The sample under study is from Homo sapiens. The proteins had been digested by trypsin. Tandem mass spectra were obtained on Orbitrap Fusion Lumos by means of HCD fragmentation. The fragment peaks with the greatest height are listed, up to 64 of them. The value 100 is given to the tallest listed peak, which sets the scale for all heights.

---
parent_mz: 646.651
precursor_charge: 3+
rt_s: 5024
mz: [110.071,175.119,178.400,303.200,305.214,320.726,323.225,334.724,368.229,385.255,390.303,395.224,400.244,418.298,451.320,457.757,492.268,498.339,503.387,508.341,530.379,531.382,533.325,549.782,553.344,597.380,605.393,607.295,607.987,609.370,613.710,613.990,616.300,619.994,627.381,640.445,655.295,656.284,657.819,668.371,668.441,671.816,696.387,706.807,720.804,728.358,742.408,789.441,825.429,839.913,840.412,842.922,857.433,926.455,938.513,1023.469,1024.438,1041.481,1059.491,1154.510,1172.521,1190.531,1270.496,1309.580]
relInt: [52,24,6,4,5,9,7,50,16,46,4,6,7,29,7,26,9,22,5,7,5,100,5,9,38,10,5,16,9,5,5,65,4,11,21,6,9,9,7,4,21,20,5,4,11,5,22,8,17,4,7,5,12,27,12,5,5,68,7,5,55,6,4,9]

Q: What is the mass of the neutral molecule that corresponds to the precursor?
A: Evaluating 3 × (m/z − 1.00728) gives 1936.931 Da.

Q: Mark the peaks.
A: Imm-H = 110.071, y1 = 175.119, cleaved tag = 305.214, b3²⁺ = 334.724, y3-NH3 = 368.229, y3 = 385.255, a1 = 390.303, b4²⁺ = 400.244, b1 = 418.298, b5²⁺ = 457.757, b6-H3PO4²⁺ = 492.268, y4 = 498.339, a2 = 503.387, b2 = 531.382, b7-H3PO4²⁺ = 549.782, b8-H3PO4²⁺ = 607.295, y5-H2O = 609.370, prec-H3PO4³⁺ = 613.990, y5 = 627.381, a3 = 640.445, y11-H3PO4²⁺ = 655.295, b8²⁺ = 656.284, b3 = 668.441, b9-H3PO4²⁺ = 671.816, b9²⁺ = 720.804, b10-H3PO4²⁺ = 728.358, y6 = 742.408, y7-NH3 = 840.412, y7 = 857.433, y8-H3PO4 = 926.455, y8 = 1024.438, y9-H3PO4 = 1041.481, y10-H3PO4 = 1172.521, y10 = 1270.496, y11-H3PO4 = 1309.580

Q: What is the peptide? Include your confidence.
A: [+304.2071]-LLHMDS[+79.9663]DDEIPIR 99%